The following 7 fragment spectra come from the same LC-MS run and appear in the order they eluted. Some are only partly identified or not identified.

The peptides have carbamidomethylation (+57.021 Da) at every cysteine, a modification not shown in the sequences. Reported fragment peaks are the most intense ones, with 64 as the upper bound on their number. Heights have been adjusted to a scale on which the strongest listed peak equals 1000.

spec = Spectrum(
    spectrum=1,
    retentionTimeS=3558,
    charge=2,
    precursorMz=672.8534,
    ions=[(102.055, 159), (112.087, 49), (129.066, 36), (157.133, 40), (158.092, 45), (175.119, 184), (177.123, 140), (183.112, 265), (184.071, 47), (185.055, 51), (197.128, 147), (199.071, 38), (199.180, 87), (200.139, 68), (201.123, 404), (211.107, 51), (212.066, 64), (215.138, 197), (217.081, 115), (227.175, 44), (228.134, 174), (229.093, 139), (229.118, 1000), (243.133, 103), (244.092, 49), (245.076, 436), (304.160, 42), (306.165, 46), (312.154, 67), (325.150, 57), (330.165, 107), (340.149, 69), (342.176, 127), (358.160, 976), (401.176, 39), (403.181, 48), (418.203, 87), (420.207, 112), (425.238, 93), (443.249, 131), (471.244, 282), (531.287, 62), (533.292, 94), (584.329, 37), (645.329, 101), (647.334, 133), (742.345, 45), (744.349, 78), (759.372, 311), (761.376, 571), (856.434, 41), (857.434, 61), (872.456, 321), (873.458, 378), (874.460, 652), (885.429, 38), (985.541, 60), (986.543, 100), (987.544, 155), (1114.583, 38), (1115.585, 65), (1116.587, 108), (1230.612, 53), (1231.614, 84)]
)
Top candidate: IDEIINNLNER selected as M+2 (99%)
Labelled peaks: 175.119 = y1; 304.160 = y2; 418.203 = y3; 531.287 = y4; 645.329 = y5; 759.372 = y6; 872.456 = y7; 985.541 = y8; 1114.583 = y9; 229.118 = b2; 358.160 = b3; 471.244 = b4; 584.329 = b5; 158.092 = y1-NH3; 401.176 = y3-NH3; 742.345 = y6-NH3; 211.107 = b2-H2O; 340.149 = b3-H2O; 201.123 = a2; 330.165 = a3; 443.249 = a4; 199.180 = II-CO internal; 200.139 = IN-CO internal; 215.138 = EI-CO internal; 217.081 = DE-CO internal; 227.175 = II internal; 228.134 = IN internal; 229.093 = NN internal; 243.133 = EI internal; 244.092 = NE internal; 245.076 = DE internal; 342.176 = INN internal; 102.055 = imm. E; 112.087 = imm. R-NH3; 873.458 = y7 13C; 874.460 = y7 13C2; 986.543 = y8 13C; 987.544 = y8 13C2; 1115.585 = y9 13C; 1116.587 = y9 13C2

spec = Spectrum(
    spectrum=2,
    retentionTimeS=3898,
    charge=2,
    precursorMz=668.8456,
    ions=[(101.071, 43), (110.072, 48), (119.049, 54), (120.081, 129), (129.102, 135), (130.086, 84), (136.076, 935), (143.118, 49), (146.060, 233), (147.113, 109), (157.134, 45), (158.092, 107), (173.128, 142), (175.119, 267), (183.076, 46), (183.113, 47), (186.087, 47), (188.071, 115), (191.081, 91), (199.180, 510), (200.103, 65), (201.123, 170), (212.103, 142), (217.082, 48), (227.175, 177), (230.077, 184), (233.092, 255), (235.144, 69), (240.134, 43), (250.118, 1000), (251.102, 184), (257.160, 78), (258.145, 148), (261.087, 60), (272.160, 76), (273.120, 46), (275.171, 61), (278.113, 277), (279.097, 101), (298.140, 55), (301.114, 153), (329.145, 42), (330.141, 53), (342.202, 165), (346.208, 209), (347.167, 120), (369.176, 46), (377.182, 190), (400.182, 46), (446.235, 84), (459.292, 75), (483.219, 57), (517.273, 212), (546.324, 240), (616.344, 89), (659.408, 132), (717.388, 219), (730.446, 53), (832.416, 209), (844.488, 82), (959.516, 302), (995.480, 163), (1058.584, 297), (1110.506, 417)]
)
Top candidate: NYVDNAISIAQK selected as M+1 (90%)
Labelled peaks: 147.113 = y1; 275.171 = y2; 346.208 = y3; 459.292 = y4; 546.324 = y5; 659.408 = y6; 730.446 = y7; 844.488 = y8; 959.516 = y9; 1058.584 = y10; 278.113 = b2; 377.182 = b3; 129.102 = y1-H2O; 130.086 = y1-NH3; 257.160 = y2-H2O; 258.145 = y2-NH3; 261.087 = b2-NH3; 250.118 = a2; 158.092 = NA-CO internal; 173.128 = IS-CO internal; 183.113 = IS-H2O internal; 186.087 = NA internal; 200.103 = AQ internal; 201.123 = IS internal; 230.077 = DN internal; 272.160 = AIS internal; 301.114 = DNA internal; 329.145 = VDN internal; 400.182 = VDNA internal; 101.071 = imm. Q; 136.076 = imm. Y

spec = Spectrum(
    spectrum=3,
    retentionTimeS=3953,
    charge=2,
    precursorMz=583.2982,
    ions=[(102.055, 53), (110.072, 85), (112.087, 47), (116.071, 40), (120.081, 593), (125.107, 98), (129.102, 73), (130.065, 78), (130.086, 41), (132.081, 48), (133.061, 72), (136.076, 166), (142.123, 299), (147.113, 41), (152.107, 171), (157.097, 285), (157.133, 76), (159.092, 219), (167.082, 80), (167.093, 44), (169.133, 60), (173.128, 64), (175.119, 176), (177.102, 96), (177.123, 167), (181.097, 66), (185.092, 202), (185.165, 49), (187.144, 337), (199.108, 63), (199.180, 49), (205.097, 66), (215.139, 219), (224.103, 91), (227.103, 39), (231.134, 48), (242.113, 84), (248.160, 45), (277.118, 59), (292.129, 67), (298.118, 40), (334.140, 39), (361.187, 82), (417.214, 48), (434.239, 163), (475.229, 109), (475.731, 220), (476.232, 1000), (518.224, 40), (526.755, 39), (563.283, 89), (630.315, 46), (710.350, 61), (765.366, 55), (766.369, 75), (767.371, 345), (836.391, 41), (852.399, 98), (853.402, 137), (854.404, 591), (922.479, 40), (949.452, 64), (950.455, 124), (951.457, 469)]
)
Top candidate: LTPSGFEWAR selected as M+2 (60%); something unlisted (40%)
Labelled peaks: 175.119 = y1; 765.366 = y6; 852.399 = y7; 949.452 = y8; 475.229 = y8 2+; 215.139 = b2; 187.144 = a2; 224.103 = PSG-H2O internal; 242.113 = PSG internal; 292.129 = SGF internal; 334.140 = GFE internal; 518.224 = PSGFE internal; 102.055 = imm. E; 112.087 = imm. R-NH3; 120.081 = imm. F; 159.092 = imm. W; 475.731 = y8 2+ 13C; 476.232 = y8 2+ 13C2; 766.369 = y6 13C; 767.371 = y6 13C2; 853.402 = y7 13C; 854.404 = y7 13C2; 950.455 = y8 13C; 951.457 = y8 13C2

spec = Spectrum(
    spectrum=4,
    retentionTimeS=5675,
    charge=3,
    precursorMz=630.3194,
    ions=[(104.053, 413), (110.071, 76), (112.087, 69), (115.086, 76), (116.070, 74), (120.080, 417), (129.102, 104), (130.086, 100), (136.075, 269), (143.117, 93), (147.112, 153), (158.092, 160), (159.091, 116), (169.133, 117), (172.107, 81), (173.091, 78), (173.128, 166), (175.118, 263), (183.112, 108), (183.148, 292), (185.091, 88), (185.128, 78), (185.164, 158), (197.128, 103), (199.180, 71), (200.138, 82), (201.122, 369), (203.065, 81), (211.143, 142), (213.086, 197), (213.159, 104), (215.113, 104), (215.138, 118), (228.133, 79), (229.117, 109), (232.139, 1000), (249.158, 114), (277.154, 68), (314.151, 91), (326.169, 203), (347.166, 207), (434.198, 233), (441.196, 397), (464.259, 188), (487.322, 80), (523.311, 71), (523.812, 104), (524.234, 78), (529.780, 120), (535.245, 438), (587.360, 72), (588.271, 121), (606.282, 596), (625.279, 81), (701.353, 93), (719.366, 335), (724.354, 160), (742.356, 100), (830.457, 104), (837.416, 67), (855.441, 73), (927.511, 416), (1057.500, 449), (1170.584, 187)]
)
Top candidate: VPIDDTTISDIIATSN[Deamidated]GR (99%)
Precursor error: -3.3 ppm
Labelled peaks: 175.118 = y1; 232.139 = y2; 347.166 = y3; 434.198 = y4; 535.245 = y5; 606.282 = y6; 719.366 = y7; 197.128 = b2; 742.356 = b7; 855.441 = b8; 1057.500 = b10; 1170.584 = b11; 158.092 = y1-NH3; 215.113 = y2-NH3; 588.271 = y6-H2O; 701.353 = y7-H2O; 724.354 = b7-H2O; 169.133 = a2; 173.091 = AT internal; 173.128 = IS-CO internal; 183.112 = IS-H2O internal; 183.148 = PI-CO internal; 185.128 = IA internal; 201.122 = IS internal; 203.065 = SD internal; 211.143 = PI internal; 215.138 = TI internal; 229.117 = ID internal; 326.169 = PID internal; 441.196 = PIDD internal; 112.087 = imm. R-NH3

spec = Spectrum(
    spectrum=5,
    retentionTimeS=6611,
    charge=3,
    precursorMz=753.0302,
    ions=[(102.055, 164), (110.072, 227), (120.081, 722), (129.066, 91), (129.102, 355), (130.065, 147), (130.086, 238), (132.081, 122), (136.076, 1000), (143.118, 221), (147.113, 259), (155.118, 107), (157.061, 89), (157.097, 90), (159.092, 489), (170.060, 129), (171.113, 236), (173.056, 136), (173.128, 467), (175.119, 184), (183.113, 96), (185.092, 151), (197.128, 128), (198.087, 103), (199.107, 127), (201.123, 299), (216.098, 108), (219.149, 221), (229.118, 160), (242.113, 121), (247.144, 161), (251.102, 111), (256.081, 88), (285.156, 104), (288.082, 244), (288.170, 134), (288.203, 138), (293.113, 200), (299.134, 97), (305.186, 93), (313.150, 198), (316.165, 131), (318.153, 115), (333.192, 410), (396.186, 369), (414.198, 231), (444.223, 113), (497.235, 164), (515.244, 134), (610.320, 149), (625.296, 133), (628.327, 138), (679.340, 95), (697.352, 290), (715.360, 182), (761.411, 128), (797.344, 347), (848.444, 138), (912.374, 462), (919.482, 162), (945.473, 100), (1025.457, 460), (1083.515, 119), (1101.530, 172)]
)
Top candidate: TPSGATISIN[Deamidated]SSIIDGDYEWK selected as M+2 (90%)
Labelled peaks: 147.113 = y1; 333.192 = y2; 625.296 = y4; 313.150 = y4 2+; 797.344 = y6; 912.374 = y7; 1025.457 = y8; 199.107 = b2; 414.198 = b5; 515.244 = b6; 628.327 = b7; 715.360 = b8; 129.102 = y1-H2O; 130.086 = y1-NH3; 316.165 = y2-NH3; 444.223 = y3-H2O; 396.186 = b5-H2O; 497.235 = b6-H2O; 610.320 = b7-H2O; 697.352 = b8-H2O; 171.113 = a2; 129.066 = GA internal; 157.097 = PS-CO internal; 173.056 = DG internal; 173.128 = IS-CO internal; 183.113 = IS-H2O internal; 185.092 = PS internal; 198.087 = SGA-H2O internal; 201.123 = IS internal; 216.098 = SGA internal; 229.118 = IN[Deamidated] internal; 242.113 = PSG internal; 288.082 = DGD internal; 293.113 = YE internal; 102.055 = imm. E; 136.076 = imm. Y; 159.092 = imm. W

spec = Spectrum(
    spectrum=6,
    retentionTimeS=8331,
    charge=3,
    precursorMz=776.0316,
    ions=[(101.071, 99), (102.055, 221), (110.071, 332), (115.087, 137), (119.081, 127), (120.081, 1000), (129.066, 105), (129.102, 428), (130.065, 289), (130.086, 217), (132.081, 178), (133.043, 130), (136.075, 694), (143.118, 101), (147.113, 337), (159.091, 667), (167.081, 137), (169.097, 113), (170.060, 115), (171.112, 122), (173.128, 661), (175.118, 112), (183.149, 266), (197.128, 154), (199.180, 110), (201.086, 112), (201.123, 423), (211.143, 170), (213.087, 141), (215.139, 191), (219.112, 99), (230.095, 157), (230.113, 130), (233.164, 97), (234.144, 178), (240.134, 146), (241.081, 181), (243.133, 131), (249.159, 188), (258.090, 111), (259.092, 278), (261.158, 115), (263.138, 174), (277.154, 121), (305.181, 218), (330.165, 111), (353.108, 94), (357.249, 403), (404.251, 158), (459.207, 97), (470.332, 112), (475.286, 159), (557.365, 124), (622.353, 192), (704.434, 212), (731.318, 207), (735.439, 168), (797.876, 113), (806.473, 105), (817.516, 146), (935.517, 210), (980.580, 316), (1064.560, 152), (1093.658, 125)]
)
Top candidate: TQN[Deamidated]GSLEPCSWEEALFAVASK selected as M+1 (90%)
Labelled peaks: 147.113 = y1; 234.144 = y2; 305.181 = y3; 404.251 = y4; 475.286 = y5; 622.353 = y6; 735.439 = y7; 806.473 = y8; 935.517 = y9; 1064.560 = y10; 797.876 = y14 2+; 230.113 = b2; 731.318 = b7; 129.102 = y1-H2O; 130.086 = y1-NH3; 213.087 = b2-NH3; 330.165 = SLE internal; 101.071 = imm. Q; 102.055 = imm. E; 120.081 = imm. F; 133.043 = imm. C(cam); 159.091 = imm. W

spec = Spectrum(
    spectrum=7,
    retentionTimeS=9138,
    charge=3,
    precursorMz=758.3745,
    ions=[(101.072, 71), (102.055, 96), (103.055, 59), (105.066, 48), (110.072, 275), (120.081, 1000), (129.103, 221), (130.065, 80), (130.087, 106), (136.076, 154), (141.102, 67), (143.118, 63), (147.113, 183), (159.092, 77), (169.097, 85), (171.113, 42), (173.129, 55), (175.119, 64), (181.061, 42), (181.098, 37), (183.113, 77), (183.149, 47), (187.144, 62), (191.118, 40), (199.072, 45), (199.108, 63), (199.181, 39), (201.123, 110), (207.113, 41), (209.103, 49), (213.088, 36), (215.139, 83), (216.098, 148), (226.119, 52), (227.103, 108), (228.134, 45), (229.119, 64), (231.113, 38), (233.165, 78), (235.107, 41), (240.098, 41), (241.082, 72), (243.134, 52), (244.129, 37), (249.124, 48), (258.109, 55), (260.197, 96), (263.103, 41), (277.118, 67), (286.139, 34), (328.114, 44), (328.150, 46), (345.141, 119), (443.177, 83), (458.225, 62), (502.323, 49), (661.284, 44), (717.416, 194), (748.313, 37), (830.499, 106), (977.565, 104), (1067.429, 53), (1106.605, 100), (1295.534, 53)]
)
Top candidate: APETDFSFN[Deamidated]GVEFLSQELLK selected as M+1 (90%)
Labelled peaks: 147.113 = y1; 260.197 = y2; 187.144 = y3 2+; 502.323 = y4; 717.416 = y6; 830.499 = y7; 977.565 = y8; 1106.605 = y9; 169.097 = b2; 661.284 = b6; 748.313 = b7; 1067.429 = b10; 1295.534 = b12; 129.103 = y1-H2O; 130.087 = y1-NH3; 141.102 = a2; 173.129 = LS-CO internal; 183.113 = LS-H2O internal; 199.108 = PE-CO internal; 201.123 = LS internal; 207.113 = FS-CO internal; 215.139 = EL-CO internal; 216.098 = SQ internal; 227.103 = PE internal; 229.119 = VE internal; 235.107 = FS internal; 240.098 = QE-H2O internal; 243.134 = EL internal; 249.124 = EF-CO internal; 258.109 = QE internal; 263.103 = DF internal; 277.118 = EF internal; 286.139 = GVE internal; 328.150 = PET internal; 345.141 = SQE internal; 443.177 = PETD internal; 458.225 = LSQE internal; 101.072 = imm. Q; 102.055 = imm. E; 120.081 = imm. F

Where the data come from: Derived from Brugia malayi. Recorded for this sample: material: microfilariae; time: microfilariae; treatment: PNGase F deglycosylation in 18O water; extract: total tryptic peptides (no enrichment). Enzyme: trypsin. Mass spectrometer Q Exactive, fragmentation HCD.